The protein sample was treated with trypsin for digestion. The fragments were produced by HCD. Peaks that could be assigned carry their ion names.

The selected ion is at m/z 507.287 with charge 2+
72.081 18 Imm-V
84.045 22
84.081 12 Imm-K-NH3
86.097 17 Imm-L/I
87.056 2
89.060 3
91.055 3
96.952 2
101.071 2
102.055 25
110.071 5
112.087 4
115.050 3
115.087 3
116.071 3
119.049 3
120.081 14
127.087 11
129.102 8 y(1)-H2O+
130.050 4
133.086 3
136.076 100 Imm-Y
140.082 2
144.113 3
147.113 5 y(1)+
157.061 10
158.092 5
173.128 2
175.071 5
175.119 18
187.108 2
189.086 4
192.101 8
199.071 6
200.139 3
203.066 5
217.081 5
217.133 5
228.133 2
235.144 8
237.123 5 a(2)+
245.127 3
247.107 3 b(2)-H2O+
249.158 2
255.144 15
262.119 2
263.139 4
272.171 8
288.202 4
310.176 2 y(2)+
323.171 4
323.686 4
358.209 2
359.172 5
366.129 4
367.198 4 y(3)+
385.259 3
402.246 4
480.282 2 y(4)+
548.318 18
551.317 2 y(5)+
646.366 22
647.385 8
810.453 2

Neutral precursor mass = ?
The calculation (m/z − 1.00728) × 2 returns 1012.559 Da.

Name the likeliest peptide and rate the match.
YTVVALGYK
Match probability: 98%
Likely co-fragmented peptide: SDYVYLPR (2+, m/z 506.76): 175.119 -> y(1)+ | 203.066 -> b(2)+ | 272.171 -> y(2)+ | 366.129 -> b(3)+ | 385.259 -> y(3)+ | 548.318 -> y(4)+ | 647.385 -> y(5)+ | 810.453 -> y(6)+